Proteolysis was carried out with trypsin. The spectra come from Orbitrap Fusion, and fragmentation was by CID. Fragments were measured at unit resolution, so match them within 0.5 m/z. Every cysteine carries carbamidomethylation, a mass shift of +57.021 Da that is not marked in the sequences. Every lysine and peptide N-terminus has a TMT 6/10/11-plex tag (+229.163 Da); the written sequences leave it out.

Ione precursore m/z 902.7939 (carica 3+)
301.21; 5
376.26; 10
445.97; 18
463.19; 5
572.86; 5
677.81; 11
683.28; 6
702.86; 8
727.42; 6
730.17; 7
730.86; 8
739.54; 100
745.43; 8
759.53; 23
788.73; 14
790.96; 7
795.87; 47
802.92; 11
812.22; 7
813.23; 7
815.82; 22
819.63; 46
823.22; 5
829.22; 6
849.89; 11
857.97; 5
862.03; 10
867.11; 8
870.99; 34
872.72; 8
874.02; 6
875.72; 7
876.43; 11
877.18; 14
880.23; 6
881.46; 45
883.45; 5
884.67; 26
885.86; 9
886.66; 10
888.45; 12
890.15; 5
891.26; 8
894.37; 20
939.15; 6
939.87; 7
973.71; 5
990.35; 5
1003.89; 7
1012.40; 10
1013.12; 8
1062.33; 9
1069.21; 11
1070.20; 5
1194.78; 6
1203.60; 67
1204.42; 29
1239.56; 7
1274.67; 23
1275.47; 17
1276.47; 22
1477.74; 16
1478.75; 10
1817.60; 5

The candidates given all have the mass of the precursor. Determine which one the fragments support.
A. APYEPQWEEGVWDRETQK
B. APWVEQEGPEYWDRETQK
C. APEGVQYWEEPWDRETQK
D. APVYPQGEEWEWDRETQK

Candidate B, APWVEQEGPEYWDRETQK. Matched ions (b and y): 6 for A, 14 for B, 9 for C and 6 for D.

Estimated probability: 0.98
Peak identities: 301.21 = b1 | 376.26 = y1 | 445.97 = y5²⁺ | 677.81 = y8²⁺ | 683.28 = b4 | 790.96 = y10²⁺ | 802.92 = y17³⁺ | 819.63 = y11²⁺ | 939.15 = y13-H2O²⁺ | 1012.40 = y14²⁺ | 1062.33 = y15²⁺ | 1194.78 = y17-H2O²⁺ | 1203.60 = y17²⁺